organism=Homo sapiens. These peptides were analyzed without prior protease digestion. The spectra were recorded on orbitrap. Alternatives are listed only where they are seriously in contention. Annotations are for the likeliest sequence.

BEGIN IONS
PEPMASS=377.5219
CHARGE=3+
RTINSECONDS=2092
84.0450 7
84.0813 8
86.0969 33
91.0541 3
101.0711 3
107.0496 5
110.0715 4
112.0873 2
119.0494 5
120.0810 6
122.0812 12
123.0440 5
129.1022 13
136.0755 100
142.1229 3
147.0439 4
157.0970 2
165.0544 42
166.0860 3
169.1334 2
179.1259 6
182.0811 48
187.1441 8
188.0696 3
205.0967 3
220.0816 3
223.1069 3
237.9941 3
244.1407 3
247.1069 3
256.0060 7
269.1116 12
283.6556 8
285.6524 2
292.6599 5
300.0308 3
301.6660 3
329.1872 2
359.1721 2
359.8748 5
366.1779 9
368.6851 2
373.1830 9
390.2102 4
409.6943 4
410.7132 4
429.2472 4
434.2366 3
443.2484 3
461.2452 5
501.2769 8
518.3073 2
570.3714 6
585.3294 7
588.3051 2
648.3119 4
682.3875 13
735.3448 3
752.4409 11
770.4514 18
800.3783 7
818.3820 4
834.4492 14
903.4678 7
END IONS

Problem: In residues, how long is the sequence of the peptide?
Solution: Its length is 9 residues.

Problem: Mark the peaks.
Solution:
y1 +Y: 182.08
y2 +S: 269.11
b2 +RS: 244.14
b3 +E: 373.18
b4 +K: 501.28
b5 +M(ox): 648.31
b6-H2O 2+: 366.18
immonium E-H2O: 84.05
immonium K-NH3: 84.08
immonium L/I: 86.10
immonium R-NH3: 112.09
immonium Y: 136.08

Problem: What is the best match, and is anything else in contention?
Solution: {"RSEKM(ox)TLSY": "99%"}

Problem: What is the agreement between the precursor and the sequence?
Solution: The theoretical m/z is 377.5219, which gives an error of +0.1 ppm.